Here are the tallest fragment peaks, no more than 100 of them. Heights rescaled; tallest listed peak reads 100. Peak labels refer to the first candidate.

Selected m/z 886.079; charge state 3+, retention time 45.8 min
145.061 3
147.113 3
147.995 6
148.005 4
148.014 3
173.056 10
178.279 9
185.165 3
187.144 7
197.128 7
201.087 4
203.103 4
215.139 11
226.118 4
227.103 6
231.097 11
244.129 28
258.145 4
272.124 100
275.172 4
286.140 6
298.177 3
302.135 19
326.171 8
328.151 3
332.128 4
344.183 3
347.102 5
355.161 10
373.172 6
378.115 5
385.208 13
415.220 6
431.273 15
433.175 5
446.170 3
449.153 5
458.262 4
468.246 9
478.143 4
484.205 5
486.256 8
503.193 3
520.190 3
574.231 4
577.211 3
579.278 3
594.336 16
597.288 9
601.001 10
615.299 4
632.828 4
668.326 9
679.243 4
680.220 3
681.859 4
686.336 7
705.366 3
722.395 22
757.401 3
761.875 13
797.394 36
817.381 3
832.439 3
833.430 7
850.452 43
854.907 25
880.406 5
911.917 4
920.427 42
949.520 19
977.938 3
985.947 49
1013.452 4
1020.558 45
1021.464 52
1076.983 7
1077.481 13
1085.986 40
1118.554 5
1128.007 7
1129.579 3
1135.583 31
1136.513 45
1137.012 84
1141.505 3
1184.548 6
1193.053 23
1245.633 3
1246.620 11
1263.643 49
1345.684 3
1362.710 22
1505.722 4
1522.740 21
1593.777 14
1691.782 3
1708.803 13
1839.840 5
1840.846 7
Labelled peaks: 147.113 y1+ | 275.172 y2+ | 431.273 y3+ | 594.336 y4+ | 722.395 y5+ | 850.452 y6+ | 949.520 y7+ | 1020.558 y8+ | 1135.583 y9+ | 1263.643 y10+ | 1362.710 y11+ | 681.859 y11++ | 1522.740 y12+ | 761.875 y12++ | 1593.777 y13+ | 797.394 y13++ | 1708.803 y14+ | 854.907 y14++ | 1839.840 y15+ | 920.427 y15++ | 985.947 y16++ | 1021.464 y17++ | 1085.986 y18++ | 1136.513 y19++ | 1193.053 y20++ | 173.056 b2+ | 272.124 b3+ | 385.208 b4+ | 486.256 b5+ | 615.299 b6+ | 686.336 b7+ | 817.381 b8+ | 258.145 y2-NH3+ | 705.366 y5-NH3+ | 833.430 y6-NH3+ | 1118.554 y9-NH3+ | 1245.633 y10-H2O+ | 1246.620 y10-NH3+ | 1345.684 y11-NH3+ | 1505.722 y12-NH3+ | 1691.782 y14-NH3+ | 911.917 y15-NH3++ | 1076.983 y18-H2O++ | 1077.481 y18-NH3++ | 1128.007 y19-NH3++ | 1184.548 y20-NH3++ | 468.246 b5-H2O+ | 597.288 b6-H2O+ | 668.326 b7-H2O+ | 145.061 a2+ | 244.129 a3+ | 458.262 a5+ | 880.406 precursor-NH3+++ | 187.144 int. LT-CO | 197.128 int. LT-H2O | 201.087 int. EA | 203.103 int. TE-CO | 215.139 int. LT | 231.097 int. TE | 286.140 int. DAV | 302.135 int. TEA | 326.171 int. LTE-H2O | 332.128 int. EAM | 344.183 int. LTE | 347.102 int. DAC(+57.02) | 378.115 int. MMD | 415.220 int. LTEA | 433.175 int. TEAM | 446.170 int. DAC(+57.02)V | 449.153 int. AMMD | 478.143 int. MDAC(+57.02) | 503.193 int. C(+57.02)VQD | 1137.012 y19++ isotope | 1840.846 y15+ isotope
Leading candidate: DGVLTEAMMDAC(+57.02)VQDAVQQYRQK, 99%
Elemental formula: C109H178N32O39S3; Calculated monoisotopic mass: 2655.2091 Da; Intensity explained: 91%; Backbone bonds with an ion: 21 of 22; Protein: ATPase family AAA domain-containing protein 3B (ATAD3B, Q5T9A4); Order not fixed by the main ion series: D1-G2

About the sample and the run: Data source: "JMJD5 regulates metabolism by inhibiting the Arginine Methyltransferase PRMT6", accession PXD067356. Species in the dataset: Homo sapiens and Mus musculus. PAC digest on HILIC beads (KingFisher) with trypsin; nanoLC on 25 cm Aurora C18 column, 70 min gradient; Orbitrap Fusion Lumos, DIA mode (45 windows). Recorded for this sample: genotype: JMJD5 wild type. Proteolysis: trypsin. Instrument: Orbitrap Fusion Lumos, HCD.